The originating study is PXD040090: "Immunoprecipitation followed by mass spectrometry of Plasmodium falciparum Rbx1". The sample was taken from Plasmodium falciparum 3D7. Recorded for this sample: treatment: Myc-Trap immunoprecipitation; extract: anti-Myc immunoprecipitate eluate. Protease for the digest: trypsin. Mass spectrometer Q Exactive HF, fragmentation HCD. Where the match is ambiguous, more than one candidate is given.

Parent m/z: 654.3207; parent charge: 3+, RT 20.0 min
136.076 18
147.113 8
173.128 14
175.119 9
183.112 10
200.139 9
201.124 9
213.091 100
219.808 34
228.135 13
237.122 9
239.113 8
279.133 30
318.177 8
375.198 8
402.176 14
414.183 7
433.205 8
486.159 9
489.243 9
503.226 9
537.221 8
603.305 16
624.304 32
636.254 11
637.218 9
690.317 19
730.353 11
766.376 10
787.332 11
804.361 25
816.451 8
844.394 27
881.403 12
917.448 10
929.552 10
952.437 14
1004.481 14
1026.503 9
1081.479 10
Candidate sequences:
* TYHTLNNLSLNSNNNNK, confident
Modifications: none; Elemental formula: C81H129N27O30; Monoisotopic mass: 1959.9399 Da; Mass error: +0.2 ppm; Backbone bonds with an ion: 11 of 16; Protein match: Exosome complex exonuclease RRP44 (PF3D7_1359300, Q8IDB6); Position in protein: 262-278; Neutral mass: 1959.940 Da
Marked peaks: [(136.076, "imm(Y)"), (147.113, "y1"), (237.122, "a2"), (375.198, "y3"), (402.176, "b3"), (489.243, "y4"), (503.226, "b4"), (690.317, "y6"), (730.353, "b6"), (787.332, "y7-NH3"), (804.361, "y7"), (844.394, "b7"), (917.448, "y8"), (1004.481, "y9"), (1026.503, "b9-H2O")]